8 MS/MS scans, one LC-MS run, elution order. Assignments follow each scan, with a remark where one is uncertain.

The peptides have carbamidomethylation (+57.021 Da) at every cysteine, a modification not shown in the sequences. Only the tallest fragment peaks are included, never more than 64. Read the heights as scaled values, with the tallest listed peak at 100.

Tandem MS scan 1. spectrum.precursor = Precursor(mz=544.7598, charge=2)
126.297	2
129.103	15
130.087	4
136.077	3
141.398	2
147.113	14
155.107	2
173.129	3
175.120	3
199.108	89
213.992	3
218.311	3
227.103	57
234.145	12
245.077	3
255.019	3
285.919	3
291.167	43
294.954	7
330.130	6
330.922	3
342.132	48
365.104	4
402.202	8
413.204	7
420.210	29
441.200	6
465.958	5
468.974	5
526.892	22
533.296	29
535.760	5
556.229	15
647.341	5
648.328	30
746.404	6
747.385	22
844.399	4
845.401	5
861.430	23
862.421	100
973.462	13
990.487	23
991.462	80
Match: PEDVN(deam)LEGSK
Posterior probability: 99%
Lower-ranked matches: none
Peaks accounted for: y8 at 862.42, a2 at 199.11, y9 at 991.46, b2 at 227.10, b3 at 342.13, y3 at 291.17, y6 at 648.33, y5 at 533.30, y4 at 420.21, y7 at 747.39, b5 at 556.23, y1-18 at 129.10, y1 at 147.11, y2 at 234.15, y4-18 at 402.20, a4 at 413.20, b4 at 441.20, internal DVN(deam) at 330.13, y8-17 at 845.40, parent-18(2+) at 535.76, y8-18 at 844.40, y1-17 at 130.09, internal ED at 245.08

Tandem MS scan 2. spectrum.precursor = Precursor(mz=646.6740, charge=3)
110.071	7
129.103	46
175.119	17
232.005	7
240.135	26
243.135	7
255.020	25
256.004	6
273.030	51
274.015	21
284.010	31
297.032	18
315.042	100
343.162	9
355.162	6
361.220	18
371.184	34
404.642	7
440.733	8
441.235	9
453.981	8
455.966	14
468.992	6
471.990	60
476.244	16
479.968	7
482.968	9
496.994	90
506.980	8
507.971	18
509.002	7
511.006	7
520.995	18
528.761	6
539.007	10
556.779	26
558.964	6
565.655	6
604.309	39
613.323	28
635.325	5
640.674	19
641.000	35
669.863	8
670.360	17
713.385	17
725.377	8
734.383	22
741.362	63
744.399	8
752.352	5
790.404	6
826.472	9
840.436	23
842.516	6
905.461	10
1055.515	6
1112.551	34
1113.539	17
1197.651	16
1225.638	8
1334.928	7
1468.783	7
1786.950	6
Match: KENVELLGSQVHQDSVR
Posterior probability: 99%
Lower-ranked matches: none
Peaks accounted for: y6 at 741.36, y5 at 604.31, parent-17(3+) at 641.00, y10 at 1112.55, y6(2+) at 371.18, y11(2+) at 613.32, b2-18 at 240.14, y10(2+) at 556.78, y7 at 840.44, y13(2+) at 734.38, parent-18(3+) at 640.67, y3 at 361.22, b6 at 713.39, y1 at 175.12, y4 at 476.24, b11 at 1197.65, y16(2+) at 905.46, internal ENV at 343.16, b7 at 826.47, y12(2+) at 669.86, y11 at 1225.64, y13-18(2+) at 725.38, imm(H) at 110.07, internal EL at 243.14, y9 at 1055.52, b3-17 at 355.16

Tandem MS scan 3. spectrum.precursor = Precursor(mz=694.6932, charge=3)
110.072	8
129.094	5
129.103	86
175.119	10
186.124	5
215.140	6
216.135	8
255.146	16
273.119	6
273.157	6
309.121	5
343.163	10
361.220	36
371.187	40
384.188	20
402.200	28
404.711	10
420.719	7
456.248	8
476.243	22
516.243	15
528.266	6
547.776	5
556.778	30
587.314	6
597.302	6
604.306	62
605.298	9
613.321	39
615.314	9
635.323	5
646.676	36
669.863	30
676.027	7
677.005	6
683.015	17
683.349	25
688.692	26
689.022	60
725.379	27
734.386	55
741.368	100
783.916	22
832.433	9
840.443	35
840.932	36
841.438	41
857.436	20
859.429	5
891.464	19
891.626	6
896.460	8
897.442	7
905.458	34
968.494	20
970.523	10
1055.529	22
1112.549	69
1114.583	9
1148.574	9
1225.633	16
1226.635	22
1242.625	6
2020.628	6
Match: GSKENVELLGSQVHQDSVR
Posterior probability: 99%
Lower-ranked matches: none
Peaks accounted for: y6 at 741.37, y10 at 1112.55, y5 at 604.31, parent-17(3+) at 689.02, y13(2+) at 734.39, y15(2+) iso1 at 841.44, y6(2+) at 371.19, y11(2+) at 613.32, y15(2+) at 840.93, y17(3+) at 646.68, y3 at 361.22, y7 at 840.44, y16(2+) at 905.46, y12(2+) at 669.86, y10(2+) at 556.78, b4 at 402.20, y13-18(2+) at 725.38, parent-18(3+) at 688.69, y4 at 476.24, y11 iso1 at 1226.64, y9 at 1055.53, y14(2+) at 783.92, y8 at 968.49, b4-18 at 384.19, b8 at 857.44, y11 at 1225.63, b3-18 at 255.15, b5 at 516.24, y1 at 175.12, internal ENV at 343.16, b9 at 970.52, b6 at 615.31, b11 at 1114.58, y15-17(2+) at 832.43, internal NVEL at 456.25, imm(H) at 110.07, y16-18(2+) at 896.46, internal SK at 216.14, y7(2+) at 420.72, y9(2+) at 528.27, b3 at 273.16, b6-18 at 597.30, b12 at 1242.63, internal GSQ at 273.12, a6 at 587.31, y10-18(2+) at 547.78

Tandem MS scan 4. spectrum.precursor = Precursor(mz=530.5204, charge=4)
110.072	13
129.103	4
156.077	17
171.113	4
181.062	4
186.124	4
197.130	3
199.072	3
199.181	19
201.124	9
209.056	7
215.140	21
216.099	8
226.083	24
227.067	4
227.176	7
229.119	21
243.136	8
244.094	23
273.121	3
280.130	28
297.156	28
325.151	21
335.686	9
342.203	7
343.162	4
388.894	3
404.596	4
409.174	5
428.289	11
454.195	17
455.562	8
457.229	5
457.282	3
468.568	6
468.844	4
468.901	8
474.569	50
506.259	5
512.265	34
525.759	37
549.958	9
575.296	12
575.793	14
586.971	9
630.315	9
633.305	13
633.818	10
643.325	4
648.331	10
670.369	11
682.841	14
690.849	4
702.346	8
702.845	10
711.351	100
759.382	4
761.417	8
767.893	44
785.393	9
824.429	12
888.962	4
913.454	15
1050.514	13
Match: ENVELLGSQVHQDSVRTAH
Posterior probability: 99%
Lower-ranked matches: none
Peaks accounted for: y13(2+) at 711.35, y13(3+) at 474.57, y14(2+) at 767.89, y9(2+) at 525.76, y14(3+) at 512.27, b2-18 at 226.08, b2 at 244.09, internal EL-28 at 215.14, b3-18 at 325.15, internal VE at 229.12, internal LL-28 at 199.18, y1 at 156.08, b4-18 at 454.20, y8 at 913.45, y12(2+) at 682.84, y10(2+) iso1 at 575.79, imm(H) at 110.07, y9 at 1050.51, y15(2+) at 824.43, y10(2+) at 575.30, y6 at 670.37, y13-17(2+) at 702.85, y11-18(2+) at 630.32, y6(2+) at 335.69, y7 at 785.39, y15(3+) at 549.96, internal VE-28 at 201.12, y13-18(2+) at 702.35, a2 at 216.10, internal EL at 243.14, y12(3+) at 455.56, internal LL at 227.18, internal VEL at 342.20, y8(2+) at 457.23, b3 at 343.16, internal LG at 171.11, b2-17 at 227.07, y16(2+) at 888.96, y14-17(2+) at 759.38, internal GSQ at 273.12

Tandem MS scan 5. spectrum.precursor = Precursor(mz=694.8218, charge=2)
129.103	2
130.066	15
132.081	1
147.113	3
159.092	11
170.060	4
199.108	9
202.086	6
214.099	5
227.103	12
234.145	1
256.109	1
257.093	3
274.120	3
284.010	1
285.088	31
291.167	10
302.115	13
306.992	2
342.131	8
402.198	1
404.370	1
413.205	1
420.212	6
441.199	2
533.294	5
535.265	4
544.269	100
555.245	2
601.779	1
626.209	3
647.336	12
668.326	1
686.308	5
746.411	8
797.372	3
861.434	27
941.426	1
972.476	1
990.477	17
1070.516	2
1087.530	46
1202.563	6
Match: WDPEDVNLEGSK
Posterior probability: 99%
Lower-ranked matches: none
Peaks accounted for: y10(2+) at 544.27, y10 at 1087.53, y8 at 861.43, y9 at 990.48, b2 at 302.12, y6 at 647.34, internal PE at 227.10, imm(W) at 159.09, y3 at 291.17, internal PE-28 at 199.11, y7 at 746.41, internal DPE at 342.13, y4 at 420.21, y11 at 1202.56, y5 at 533.29, parent-17(2+) at 686.31, y10-18(2+) at 535.27, y1 at 147.11, a2 at 274.12, y1-18 at 129.10, internal PEDVN at 555.25, internal PEDV at 441.20, internal PEDVNL at 668.33, y4-18 at 402.20, y2 at 234.15, y9-18 at 972.48, y11(2+) at 601.78

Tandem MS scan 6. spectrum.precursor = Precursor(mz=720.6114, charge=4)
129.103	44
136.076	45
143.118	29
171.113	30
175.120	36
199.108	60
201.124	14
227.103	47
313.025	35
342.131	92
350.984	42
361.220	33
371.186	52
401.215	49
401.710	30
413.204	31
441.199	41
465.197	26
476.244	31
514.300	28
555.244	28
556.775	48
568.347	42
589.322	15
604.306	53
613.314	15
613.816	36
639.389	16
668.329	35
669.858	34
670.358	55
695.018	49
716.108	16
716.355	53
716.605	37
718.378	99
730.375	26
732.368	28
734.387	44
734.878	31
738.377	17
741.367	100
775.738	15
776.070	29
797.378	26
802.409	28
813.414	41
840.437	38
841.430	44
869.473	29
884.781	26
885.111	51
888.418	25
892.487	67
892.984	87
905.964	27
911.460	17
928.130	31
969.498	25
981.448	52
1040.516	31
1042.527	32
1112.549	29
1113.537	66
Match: PEDVNLEGSKENVELLGSQVHQDSVR as its M+1 isotope
Posterior probability: 75%
Lower-ranked matches: PEDVNLEGSKEN(deam)VELLGSQVHQDSVR (10%)
Peaks accounted for, assuming the first: y6 at 741.37, b3 at 342.13, a2 at 199.11, y12(2+) iso1 at 670.36, parent-17(4+) iso1 at 716.36, y5 at 604.31, y6(2+) at 371.19, y24(3+) iso1 at 885.11, y10(2+) at 556.78, b2 at 227.10, y13(2+) at 734.39, y22(3+) at 813.41, b4 at 441.20, y7 at 840.44, parent-17(4+) iso2 at 716.61, y1 at 175.12, y11(2+) iso1 at 613.82, b6 at 668.33, y12(2+) at 669.86, y3 at 361.22, y4 at 476.24, a4 at 413.20, y10 at 1112.55, b5 at 555.24, b7 at 797.38, y24(3+) at 884.78, y17(2+) at 969.50, parent-17(4+) at 716.11, y11(2+) at 613.31

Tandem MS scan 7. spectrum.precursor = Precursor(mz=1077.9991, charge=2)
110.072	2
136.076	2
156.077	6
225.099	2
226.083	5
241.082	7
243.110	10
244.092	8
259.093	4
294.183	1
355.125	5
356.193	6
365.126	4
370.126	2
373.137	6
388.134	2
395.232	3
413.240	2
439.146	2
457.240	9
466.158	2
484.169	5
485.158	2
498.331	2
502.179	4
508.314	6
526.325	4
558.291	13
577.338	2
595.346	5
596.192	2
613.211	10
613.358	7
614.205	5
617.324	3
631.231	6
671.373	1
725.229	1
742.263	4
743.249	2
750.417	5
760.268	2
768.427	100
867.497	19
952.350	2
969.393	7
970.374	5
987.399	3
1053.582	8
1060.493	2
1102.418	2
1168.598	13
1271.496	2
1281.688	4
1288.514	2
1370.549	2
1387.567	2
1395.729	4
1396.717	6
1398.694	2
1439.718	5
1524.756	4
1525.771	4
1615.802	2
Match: EEENQ(deam)ENLDWVPLTTLSH
Posterior probability: 98%
Lower-ranked matches: none
Peaks accounted for: y7 at 768.43, y8 at 867.50, y5 at 558.29, y10 at 1168.60, b5-18 at 613.21, y2 at 243.11, y4 at 457.24, internal EN at 244.09, y9 at 1053.58, b2-18 at 241.08, internal PLTTLS at 613.36, b8-18 at 969.39, internal EEN at 373.14, y1 at 156.08, y3 at 356.19, b4-18 at 484.17, internal EN-18 at 226.08, b8-17 at 970.37, internal EEN-18 at 355.13, y7-18 at 750.42, y11 at 1281.69, y12 at 1395.73, internal PLTTL at 526.33, b4 at 502.18, b6-18 at 742.26, y13 iso1 at 1525.77, b2 at 259.09, y13 at 1524.76, b8 at 987.40, internal PLTT at 413.24, b4-17 at 485.16, b9 at 1102.42, b3 at 388.13, b11-17 at 1370.55, b11 at 1387.57, imm(H) at 110.07, b10 at 1288.51, y2-18 at 225.10, b3-18 at 370.13, b6 at 760.27, y6 at 671.37

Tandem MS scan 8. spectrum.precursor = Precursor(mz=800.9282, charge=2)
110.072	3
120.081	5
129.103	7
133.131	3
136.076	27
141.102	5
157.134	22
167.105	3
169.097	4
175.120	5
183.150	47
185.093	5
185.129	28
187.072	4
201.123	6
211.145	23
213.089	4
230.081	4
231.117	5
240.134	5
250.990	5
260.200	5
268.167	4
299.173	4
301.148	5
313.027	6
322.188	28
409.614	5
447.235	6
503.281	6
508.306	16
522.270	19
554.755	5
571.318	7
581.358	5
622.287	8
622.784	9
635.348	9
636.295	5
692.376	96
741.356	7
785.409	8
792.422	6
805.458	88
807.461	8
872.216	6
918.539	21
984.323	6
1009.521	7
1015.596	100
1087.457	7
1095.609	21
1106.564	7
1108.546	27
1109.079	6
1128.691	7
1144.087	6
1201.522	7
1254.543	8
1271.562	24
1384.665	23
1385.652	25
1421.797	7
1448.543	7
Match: (carb)-HEYLPILGLAEFR
Posterior probability: 99%
Lower-ranked matches: none
Peaks accounted for: y9 at 1015.60, y6 at 692.38, y7 at 805.46, internal LP-28 at 183.15, y2 at 322.19, internal LA at 185.13, imm(Y) at 136.08, internal LP at 211.15, internal LA-28 at 157.13, y8 at 918.54, y4 at 522.27, y9(2+) at 508.31, y5 at 635.35, y10 at 1128.69, parent-17(2+) at 792.42, imm(F) at 120.08, y1 at 175.12, imm(H) at 110.07

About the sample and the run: Sample from Homo sapiens. Ion dissociation was performed by HCD.